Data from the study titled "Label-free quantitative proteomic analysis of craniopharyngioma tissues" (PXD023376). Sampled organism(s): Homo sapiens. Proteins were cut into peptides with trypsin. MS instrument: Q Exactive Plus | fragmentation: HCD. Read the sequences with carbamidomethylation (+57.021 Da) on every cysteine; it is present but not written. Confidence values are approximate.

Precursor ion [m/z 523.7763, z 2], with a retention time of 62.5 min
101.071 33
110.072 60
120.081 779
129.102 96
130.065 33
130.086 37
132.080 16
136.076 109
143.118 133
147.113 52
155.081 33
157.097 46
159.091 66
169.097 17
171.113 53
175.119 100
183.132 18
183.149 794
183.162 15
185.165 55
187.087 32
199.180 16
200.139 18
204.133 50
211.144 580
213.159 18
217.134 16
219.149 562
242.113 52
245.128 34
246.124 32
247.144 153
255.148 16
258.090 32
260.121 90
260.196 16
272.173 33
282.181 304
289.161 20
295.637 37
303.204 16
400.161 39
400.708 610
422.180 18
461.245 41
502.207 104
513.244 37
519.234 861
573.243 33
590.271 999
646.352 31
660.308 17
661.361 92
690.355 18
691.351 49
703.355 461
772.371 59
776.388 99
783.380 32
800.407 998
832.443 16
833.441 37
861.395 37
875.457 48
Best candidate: VFPLAPCSR, high
Chemical formula: C47H75N13O12S; Theoretical neutral mass: 1045.5379 Da; Matched intensity: 81%; Backbone bonds with an ion: 6 of 8; Precursor neutral mass: 1045.538 Da; Peptide ends: one end was not made by the enzyme; Stretches of unproven order: V1-F2, C7-S8
Fragment ions:
  175.119 y1
  422.180 y3
  519.234 y4
  260.121 y4++
  590.271 y5
  295.637 y5++
  703.355 y6
  800.407 y7
  400.708 y7++
  247.144 b2
  502.207 y4-NH3
  573.243 y5-NH3
  783.380 y7-NH3
  219.149 a2
  169.097 AP internal
  183.149 PL-CO internal
  211.144 PL internal
  217.134 FP-CO internal
  245.128 FP internal
  258.090 PC internal
  282.181 PLA internal
  120.081 imm F